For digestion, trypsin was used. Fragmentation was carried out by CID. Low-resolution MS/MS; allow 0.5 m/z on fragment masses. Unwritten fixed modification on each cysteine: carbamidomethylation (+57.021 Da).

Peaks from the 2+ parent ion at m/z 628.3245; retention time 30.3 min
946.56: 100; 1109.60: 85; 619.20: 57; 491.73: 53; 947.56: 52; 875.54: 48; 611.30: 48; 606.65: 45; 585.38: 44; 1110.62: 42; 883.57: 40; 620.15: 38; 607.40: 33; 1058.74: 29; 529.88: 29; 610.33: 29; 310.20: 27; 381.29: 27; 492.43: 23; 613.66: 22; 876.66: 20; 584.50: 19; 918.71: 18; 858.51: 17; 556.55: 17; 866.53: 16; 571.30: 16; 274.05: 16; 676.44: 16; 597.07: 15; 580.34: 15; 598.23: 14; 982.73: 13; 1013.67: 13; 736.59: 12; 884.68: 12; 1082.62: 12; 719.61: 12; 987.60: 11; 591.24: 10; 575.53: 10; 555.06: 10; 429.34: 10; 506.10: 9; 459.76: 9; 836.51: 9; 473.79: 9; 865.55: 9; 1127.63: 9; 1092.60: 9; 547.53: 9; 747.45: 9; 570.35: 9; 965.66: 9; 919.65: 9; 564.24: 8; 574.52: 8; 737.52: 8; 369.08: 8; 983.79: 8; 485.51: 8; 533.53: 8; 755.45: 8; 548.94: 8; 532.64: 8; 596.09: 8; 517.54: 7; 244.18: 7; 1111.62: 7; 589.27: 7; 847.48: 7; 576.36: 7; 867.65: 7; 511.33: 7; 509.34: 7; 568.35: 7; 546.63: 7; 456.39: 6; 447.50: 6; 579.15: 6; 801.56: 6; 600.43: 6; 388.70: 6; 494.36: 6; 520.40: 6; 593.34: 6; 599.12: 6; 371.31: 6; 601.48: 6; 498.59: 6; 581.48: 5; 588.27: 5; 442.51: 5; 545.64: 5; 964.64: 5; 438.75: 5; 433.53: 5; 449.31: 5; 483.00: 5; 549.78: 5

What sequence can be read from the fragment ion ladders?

Precursor m/z = 628.3245, charge = 2+, neutral mass = 1254.634 Da.

y ions in order from the C-terminus, measured from water plus a proton (19.018):
y2 310.20: +291.18 = a gap (could be C(+57.02) + M, or K/Q + Y, in either order)
y3 381.29: +71.09 = A
y4 509.34: +128.05 = K/Q
y5 580.34: +71.00 = A
y6 736.59: +156.25 = R
y7 883.57: +146.98 = F
y8 982.73: +99.16 = V
From the final y ion to the whole peptide (MH+): 272.91 = a gap (could be C(+57.02) + L/I, or S + W, in either order)

The b series is read from the N-terminus and starts from a proton (1.007):
b(n) 274.05: +273.04 = a gap (could be C(+57.02) + L/I, or S + W, in either order)
b(n) 520.40: +246.35 = a gap (could be D + M, or F + V, or M(+15.99) + V, in either order)
b(n) 676.44: +156.04 = R
b(n) 747.45: +71.01 = A
b(n) 875.54: +128.09 = K/Q
b(n) 946.56: +71.02 = A
b(n) 1109.60: +163.04 = Y
What remains between the final b ion and the whole peptide (MH+, less water)? 128.03 = K/Q

Sequence with mass gaps: <gap 273.04>VFRA(K/Q)AY(K/Q).

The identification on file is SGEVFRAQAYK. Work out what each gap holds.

273.04: SGE, 273.096 by calculation
Whole peptide: calculated 1254.636 Da, measured 1254.634.

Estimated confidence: 99%
Fragment assignments: [(274.05, "b3"), (310.20, "y2"), (381.29, "y3"), (491.73, "y8²⁺"), (509.34, "y4"), (520.40, "b5"), (556.55, "y9²⁺"), (580.34, "y5"), (581.48, "y5 iso1"), (619.20, "prec-H2O²⁺"), (676.44, "b6"), (736.59, "y6"), (747.45, "b7"), (847.48, "a8"), (858.51, "b8-NH3"), (866.53, "y7-NH3"), (867.65, "y7-NH3 iso1"), (875.54, "b8"), (876.66, "b8 iso1"), (883.57, "y7"), (884.68, "y7 iso1"), (946.56, "b9"), (947.56, "b9 iso1"), (964.64, "y8-H2O"), (982.73, "y8"), (983.79, "y8 iso1"), (1092.60, "b10-NH3"), (1109.60, "b10"), (1110.62, "b10 iso1")]